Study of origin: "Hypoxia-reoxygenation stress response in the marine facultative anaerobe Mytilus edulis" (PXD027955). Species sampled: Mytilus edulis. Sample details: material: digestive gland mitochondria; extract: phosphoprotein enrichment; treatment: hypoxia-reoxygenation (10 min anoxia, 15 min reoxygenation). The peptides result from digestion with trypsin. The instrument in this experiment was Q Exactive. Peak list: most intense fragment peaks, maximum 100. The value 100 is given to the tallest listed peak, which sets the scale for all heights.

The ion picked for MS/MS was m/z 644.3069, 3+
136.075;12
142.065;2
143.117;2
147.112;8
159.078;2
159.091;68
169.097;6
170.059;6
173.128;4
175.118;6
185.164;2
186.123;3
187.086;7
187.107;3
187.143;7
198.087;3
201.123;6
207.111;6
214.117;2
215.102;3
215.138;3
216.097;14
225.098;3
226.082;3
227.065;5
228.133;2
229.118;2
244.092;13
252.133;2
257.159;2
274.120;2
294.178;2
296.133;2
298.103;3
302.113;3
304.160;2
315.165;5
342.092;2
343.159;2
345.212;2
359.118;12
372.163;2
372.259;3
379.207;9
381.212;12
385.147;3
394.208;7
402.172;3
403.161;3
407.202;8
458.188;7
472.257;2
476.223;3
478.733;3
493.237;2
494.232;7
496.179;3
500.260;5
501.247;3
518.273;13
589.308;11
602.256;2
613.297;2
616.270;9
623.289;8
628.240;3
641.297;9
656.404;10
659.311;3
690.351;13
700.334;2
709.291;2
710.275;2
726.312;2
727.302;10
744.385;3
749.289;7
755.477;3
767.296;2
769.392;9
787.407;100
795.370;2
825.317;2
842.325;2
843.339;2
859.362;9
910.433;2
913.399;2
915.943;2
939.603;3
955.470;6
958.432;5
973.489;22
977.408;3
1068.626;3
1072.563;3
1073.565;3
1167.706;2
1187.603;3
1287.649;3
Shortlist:
1. VDQDWTNVWPTAHSFK | very high
Modifications: none
Calculated mass: 1929.9010 Da
Precursor error: -1.1 ppm
Matched intensity: 65%
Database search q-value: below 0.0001
Source protein: MRPS35 (MEDL_56066, A0A8S3UMS9)
Position in protein: 74-89
Taxon: Mytilus edulis
Measured neutral mass: 1929.899 Da
Labelled peaks:
y7: 787.41
imm W: 159.09
y8: 973.49
internal-TN: 216.10
internal-DQ: 244.09
y4: 518.27
y6: 690.35
internal-DQD: 359.12
y3: 381.21
y5: 589.31
b6-H2O: 727.30
y7-H2O: 769.39
b7: 859.36
y1: 147.11
internal-PTAH: 407.20
internal-PTAHS: 494.23
y7 2+: 394.21
b4: 458.19
y8-H2O: 955.47
a3: 315.17
b8: 958.43
y4-H2O: 500.26
b2: 215.10
internal-NV-CO: 186.12
y8-NH3 2+: 478.73
y11: 1287.65
internal-DW: 302.11
y9 iso1: 1073.57
internal-DWT: 403.16
a2: 187.11
internal-HS: 225.10
y9: 1072.56
y4-NH3: 501.25
internal-TN-H2O: 198.09
internal-DWT-H2O: 385.15
internal-DW-CO: 274.12
b7-NH3: 842.33
y2: 294.18
b3: 343.16
internal-NV: 214.12
internal-AHS: 296.13